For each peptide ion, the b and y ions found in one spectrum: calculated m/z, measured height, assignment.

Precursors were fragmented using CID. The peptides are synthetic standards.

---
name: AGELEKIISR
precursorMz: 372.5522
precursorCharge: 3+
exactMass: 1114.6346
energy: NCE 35
mz: [522.806,494.295,429.774,262.151,129.066,628.330,244.663,741.414,488.319,258.108,175.119,308.711,500.235,188.121,375.235,427.753,314.669,616.414,471.269,745.457,131.579,854.498,858.541]
y: [100,71,43,21,11,8,7,7,6,6,6,5,5,5,3,3,2,1,1,1,1,1,1]
annotation: ["y9^2","y8^2","y7^2","y2","b2","b6","y4^2","b7","y4","b3","y1","y5^2","b5","y3^2","y3","b8^2","b6^2","y5","b9^2","y6","y2^2","b8","y7"]

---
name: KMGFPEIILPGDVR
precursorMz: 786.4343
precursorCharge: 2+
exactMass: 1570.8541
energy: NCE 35
mz: [1108.636,1298.681,274.187,1029.580,543.289,769.457,656.373,464.233,1312.726,916.496,882.541,803.412,554.822,1443.766,690.328,722.387,1011.583,1255.704,446.236,1397.750,628.356,561.285,699.378,389.214,260.143,1183.654,317.164,1126.633,385.232,592.331,506.295,402.210,515.294]
y: [100,90,47,28,26,25,20,17,17,16,13,13,9,7,7,6,5,3,3,3,2,2,2,1,1,1,1,1,1,1,1,1,1]
annotation: ["y10","b12","y2","b9","y5","y7","y6","b4","y12","b8","y8","b7","y10^2","y13","b6","y13^2","y9","y11","y4","b13","y11^2","b5","b13^2","y3","b2","b11","b3","b10","y7^2","b11^2","y9^2","b7^2","b9^2"]

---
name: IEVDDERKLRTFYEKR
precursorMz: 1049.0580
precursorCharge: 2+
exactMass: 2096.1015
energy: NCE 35
mz: [820.947,763.434,962.002,927.995,897.955,698.912,1794.902,843.436,742.388,1922.997,1240.716,303.214,1254.680,620.862,992.516,999.537,857.400,1112.621,985.495,833.433,878.460,1098.579,1665.859,595.320,701.299,432.257,556.814,751.902,572.256,1502.796,1355.728,627.844,1396.817,1525.860,342.202,457.229,549.793]
y: [100,78,64,22,14,13,7,7,6,6,5,4,4,4,3,3,3,2,2,1,1,1,1,1,1,1,1,1,1,1,1,1,1,1,1,1,1]
annotation: ["y12^2","y11^2","b15^2","y14^2","b14^2","y10^2","b14","y6","y5","b15","y9","y2","b10","y9^2","y15^2","y7","b7","y8","b8","b13^2","y13^2","b9","b13","y4","b6","y3","y8^2","b12^2","b5","b12","b11","b10^2","y10","y11","b3","b4","b9^2"]

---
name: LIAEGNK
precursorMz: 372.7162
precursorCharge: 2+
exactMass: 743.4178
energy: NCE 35
mz: [518.257,227.175,484.277,631.341,147.113,261.156,598.320,316.174,298.213,224.114,427.255,318.177,447.220]
y: [100,98,19,15,8,6,4,2,1,1,1,1,1]
annotation: ["y5","b2","b5","y6","y1","y2","b6","y6^2","b3","y4^2","b4","y3","y4"]

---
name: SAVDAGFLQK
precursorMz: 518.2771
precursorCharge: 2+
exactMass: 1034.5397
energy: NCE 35
mz: [778.409,439.243,592.345,877.478,663.382,444.209,889.441,501.230,373.172,258.145,388.255,761.383,648.299,275.171,535.324,474.761,159.076,147.113,948.515,332.195]
y: [100,89,72,53,39,38,38,36,34,32,26,26,19,15,14,13,11,3,1,1]
annotation: ["y7","y8^2","y5","y8","y6","b5","b9","b6","b4","b3","y3","b8","b7","y2","y4","y9^2","b2","y1","y9","y6^2"]

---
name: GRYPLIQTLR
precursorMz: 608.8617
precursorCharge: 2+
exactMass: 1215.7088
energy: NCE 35
mz: [840.530,1003.594,1042.604,587.330,700.414,630.393,828.473,517.309,214.130,420.769,929.520,502.300,743.477,377.193,389.251,580.351,175.119,372.242,465.264,288.203,414.740,521.806,294.169,350.711,474.246,1159.695]
y: [100,72,37,25,24,23,23,20,19,18,15,14,13,12,7,6,6,4,4,3,2,2,1,1,1,1]
annotation: ["y7","y8","b9","b5","b6","y5","b7","y4","b2","y7^2","b8","y8^2","y6","b3","y3","y9^2","y1","y6^2","b8^2","y2","b7^2","b9^2","b5^2","b6^2","b4","y9"]

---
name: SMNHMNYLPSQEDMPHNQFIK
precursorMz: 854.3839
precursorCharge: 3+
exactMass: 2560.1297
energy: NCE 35
mz: [785.870,786.426,991.412,883.478,842.412,442.243,1014.519,878.328,1013.914,1129.546,649.367,923.943,980.965,737.343,507.763,1258.589,839.837,601.222,496.210,393.716,1570.732,715.265,565.277,774.316,956.892,1547.625,1678.666,1172.036,716.803,470.182,407.265,629.798,888.363,1175.497,535.324,1088.465,652.282,1432.598,1473.679,588.252,693.827,1303.556,1386.647,544.736,439.668,1237.556,325.187,268.166,333.123,260.197,301.115,358.136]
y: [100,100,94,66,39,26,23,23,15,15,15,15,14,14,14,13,12,12,12,11,10,10,9,9,9,9,8,8,7,6,5,5,4,4,3,3,3,3,3,3,2,2,2,2,1,1,1,1,1,1,1,1]
annotation: ["y13^2","y6","b8","y7","y14^2","y7^2","y8","b7","b17^2","y9","y5","y15^2","y16^2","y12^2","y8^2","y10","b14^2","b5","b8^2","y6^2","y13","b6","y9^2","b13^2","b16^2","b13","b14","y19^2","b12^2","b4","y3","y10^2","b15^2","b10","y4","b9","b11^2","b12","y12","b10^2","y11^2","b11","y11","b9^2","b7^2","y20^2","y5^2","y4^2","b3","y2","b5^2","b6^2"]